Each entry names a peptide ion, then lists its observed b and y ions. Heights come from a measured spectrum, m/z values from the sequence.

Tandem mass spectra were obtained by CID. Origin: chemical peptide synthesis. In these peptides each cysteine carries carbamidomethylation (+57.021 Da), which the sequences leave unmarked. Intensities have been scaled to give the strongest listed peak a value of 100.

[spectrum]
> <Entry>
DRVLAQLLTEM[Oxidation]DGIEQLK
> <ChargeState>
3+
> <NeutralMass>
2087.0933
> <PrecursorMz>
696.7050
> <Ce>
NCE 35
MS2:
259.153=1 = y4++
260.197=10 = y2
272.135=2 = b2
278.166=1 = b5++
342.195=4 = b6++
344.205=1 = y6++
371.204=10 = b3
388.255=20 = y3
398.737=19 = b7++
455.279=18 = b8++
475.237=9 = y8++
484.288=12 = b4
505.803=25 = b9++
517.298=55 = y4
539.758=6 = y9++
555.325=11 = b5
570.325=8 = b10++
590.282=31 = y10++
630.382=14 = y5
643.842=18 = b11++
646.824=13 = y11++
683.383=36 = b6
687.404=50 = y6
701.356=1 = b12++
703.366=3 = y12++
729.867=27 = b13++
767.395=6 = y13++
786.409=63 = b14++
796.468=41 = b7
802.430=33 = y7
850.930=61 = b15++
859.456=6 = y15++
909.552=43 = b8
914.959=74 = b16++
949.466=30 = y8
971.501=100 = b17++
987.040=1 = y17++
1010.599=12 = b9
1078.509=16 = y9
1139.642=5 = b10
1179.556=23 = y10
1286.677=1 = b11
1292.640=3 = y11
1401.704=1 = b12
1405.724=1 = y12
1458.726=1 = b13
1571.810=1 = b14

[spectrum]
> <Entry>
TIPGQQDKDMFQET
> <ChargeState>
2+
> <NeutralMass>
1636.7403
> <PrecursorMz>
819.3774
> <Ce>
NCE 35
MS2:
249.108=1 = y2
312.192=1 = b3
369.213=1 = b4
377.167=1 = y3
492.243=1 = b9++
497.272=1 = b5
507.216=1 = y8++
524.235=1 = y4
571.245=1 = y9++
625.330=1 = b6
631.298=1 = b11++
635.274=1 = y10++
655.276=1 = y5
663.785=1 = y11++
695.327=4 = b12++
712.312=100 = y12++
740.357=1 = b7
759.848=15 = b13++
768.854=1 = y13++
770.303=1 = y6
868.452=1 = b8
898.398=1 = y7
983.479=1 = b9
1013.424=1 = y8
1114.520=2 = b10
1141.483=1 = y9
1261.588=2 = b11
1269.542=1 = y10
1326.563=1 = y11
1389.647=2 = b12
1423.616=1 = y12
1518.689=1 = b13

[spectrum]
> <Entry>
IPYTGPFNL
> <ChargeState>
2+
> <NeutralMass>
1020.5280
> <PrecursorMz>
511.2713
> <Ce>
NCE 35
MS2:
211.144=4 = b2
246.145=22 = y2
374.207=26 = b3
393.213=6 = y3
475.255=15 = b4
490.266=22 = y4
532.277=8 = b5
547.287=7 = y5
629.329=8 = b6
648.335=16 = y6
776.398=59 = b7
811.398=1 = y7
890.441=100 = b8
908.451=3 = y8

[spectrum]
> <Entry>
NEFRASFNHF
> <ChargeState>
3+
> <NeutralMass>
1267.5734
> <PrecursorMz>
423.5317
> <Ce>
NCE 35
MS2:
152.076=1 = y2++
166.086=6 = y1
209.098=1 = y3++
244.093=13 = b2
274.135=1 = b4++
282.632=4 = y4++
303.145=1 = y2
309.653=1 = b5++
326.148=4 = y5++
353.169=3 = b6++
361.666=2 = y6++
391.161=2 = b3
417.188=8 = y3
426.704=1 = b7++
439.717=10 = y7++
483.725=1 = b8++
513.251=100 = y8++
547.262=2 = b4
552.255=6 = b9++
564.257=14 = y4
577.773=20 = y9++
618.299=4 = b5
651.289=2 = y5
705.331=1 = b6
722.326=1 = y6
852.400=1 = b7
966.443=1 = b8
1025.495=1 = y8

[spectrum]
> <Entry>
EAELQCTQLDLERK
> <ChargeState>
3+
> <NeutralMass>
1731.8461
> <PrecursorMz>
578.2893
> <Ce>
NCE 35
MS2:
201.087=1 = b2
216.632=1 = y3++
273.174=1 = y4++
303.214=2 = y2
330.130=3 = b3
330.687=3 = y5++
387.229=2 = y6++
432.257=2 = y3
443.214=2 = b4
451.259=3 = y7++
501.783=11 = y8++
545.341=6 = y4
581.798=19 = y9++
645.827=100 = y10++
660.367=4 = y5
702.369=41 = y11++
731.303=1 = b6
766.891=13 = y12++
773.452=3 = y6
793.878=1 = b13++
802.409=3 = y13++
832.351=1 = b7
901.510=2 = y7
960.409=1 = b8
1002.558=1 = y8
1162.589=1 = y9
1188.520=1 = b10
1290.647=1 = y10

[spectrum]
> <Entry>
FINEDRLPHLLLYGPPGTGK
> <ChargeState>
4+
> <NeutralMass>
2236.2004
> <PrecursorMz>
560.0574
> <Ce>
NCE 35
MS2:
204.134=1 = y2
230.132=1 = y5++
261.160=2 = b2
278.658=20 = y6++
305.182=1 = y3
307.169=11 = y7++
362.203=3 = y4
374.861=1 = b9+++
375.203=1 = b3
388.190=1 = b6++
388.701=10 = y8++
418.240=1 = y12+++
445.243=2 = y9++
450.251=9 = b11+++
450.591=9 = y13+++
459.256=42 = y5
487.945=8 = b12+++
488.285=8 = y14+++
493.259=1 = b8++
501.785=1 = y10++
504.245=5 = b4
540.319=3 = y15+++
542.300=15 = b13+++
556.309=1 = y6
578.661=2 = y16+++
593.658=5 = b15+++
613.330=22 = y7
618.330=5 = b10++
619.272=2 = b5
621.676=1 = y17+++
645.016=1 = b17+++
659.690=21 = y18+++
674.872=9 = b11++
675.382=9 = y13++
678.698=1 = b18+++
697.385=3 = y19+++
697.706=3 = b19+++
731.414=73 = b12++
731.924=73 = y14++
775.373=1 = b6
776.394=7 = y8
809.975=1 = y15++
812.946=27 = b13++
841.457=100 = b14++
867.489=1 = y16++
888.457=1 = b7
889.478=2 = y9
938.509=1 = b16++
989.031=1 = y18++
1002.562=1 = y10
1122.569=1 = b9

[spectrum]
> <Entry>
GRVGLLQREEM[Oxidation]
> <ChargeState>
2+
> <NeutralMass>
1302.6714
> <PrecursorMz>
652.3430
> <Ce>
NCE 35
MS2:
214.130=3 = b2
242.156=1 = b5++
295.096=6 = y2
313.198=11 = b3
370.220=13 = b4
411.195=2 = y6++
424.138=1 = y3
440.777=12 = b8++
483.304=7 = b5
496.247=7 = y8++
505.299=27 = b9++
569.820=100 = b10++
580.240=11 = y4
596.388=18 = b6
623.832=6 = y10++
708.298=6 = y5
724.446=8 = b7
821.382=4 = y6
880.548=1 = b8
934.466=9 = y7
991.488=11 = y8
1009.590=6 = b9
1090.556=5 = y9
1138.633=14 = b10

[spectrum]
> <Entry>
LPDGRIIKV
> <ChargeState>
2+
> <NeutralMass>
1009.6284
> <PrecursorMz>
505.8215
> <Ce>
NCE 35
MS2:
211.144=3 = b2
246.181=10 = y2
270.150=1 = b5++
314.729=1 = y5++
326.171=8 = b3
343.240=9 = y6++
359.265=2 = y3
383.193=3 = b4
383.235=3 = b7++
400.753=14 = y7++
447.282=55 = b8++
449.279=100 = y8++
472.349=1 = y4
539.294=2 = b5
628.450=1 = y5
652.378=8 = b6
685.472=12 = y6
765.462=33 = b7
800.499=15 = y7
893.557=2 = b8
897.552=6 = y8

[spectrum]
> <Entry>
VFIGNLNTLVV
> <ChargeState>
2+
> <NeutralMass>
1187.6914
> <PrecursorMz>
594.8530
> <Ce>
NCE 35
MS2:
217.155=21 = y2
247.144=7 = b2
330.239=2 = y3
360.228=8 = b3
417.250=2 = b4
431.286=8 = y4
531.293=16 = b5
545.329=24 = y5
644.377=22 = b6
658.413=15 = y6
758.420=11 = b7
772.456=3 = y7
829.478=12 = y8
859.467=10 = b8
942.562=3 = y9
972.551=100 = b9
1071.620=33 = b10
1089.630=1 = y10

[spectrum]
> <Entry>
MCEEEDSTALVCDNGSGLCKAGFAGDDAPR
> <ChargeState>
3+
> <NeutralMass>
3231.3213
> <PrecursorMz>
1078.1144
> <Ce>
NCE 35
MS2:
343.209=3 = y3
351.164=1 = y7++
421.121=5 = b3
458.236=5 = y4
550.164=5 = b4
552.775=3 = y11++
573.263=1 = y5
630.284=7 = y6
632.791=7 = y12++
679.206=2 = b5
689.333=4 = y13++
701.321=9 = y7
717.843=10 = y14++
761.359=2 = y15++
789.870=12 = y16++
794.233=13 = b6
846.892=16 = y17++
848.390=7 = y8
881.265=7 = b7
904.405=17 = y18++
905.411=14 = y9
976.448=15 = y10
984.420=100 = y19++
1053.350=18 = b9
1090.497=29 = y21++
1104.543=4 = y11
1126.015=19 = y22++
1164.466=3 = b21++
1166.434=13 = b10
1176.539=23 = y23++
1192.977=4 = b22++
1220.055=55 = y24++
1264.574=5 = y12
1265.502=15 = b11
1266.511=11 = b23++
1277.568=35 = y25++
1302.030=3 = b24++
1330.540=4 = b25++
1342.090=22 = y26++
1377.658=9 = y13
1388.054=3 = b26++
1406.611=21 = y27++
1425.533=6 = b12
1434.679=9 = y14
1445.567=6 = b27++
1471.132=47 = y28++
1521.711=2 = y15
1529.612=8 = b29++
1540.560=6 = b13
1551.148=6 = y29++
1654.603=1 = b14
1692.776=3 = y17
1711.624=1 = b15
1798.656=3 = b16
1807.803=2 = y18
1855.678=1 = b17
1967.833=1 = y19
1968.762=2 = b18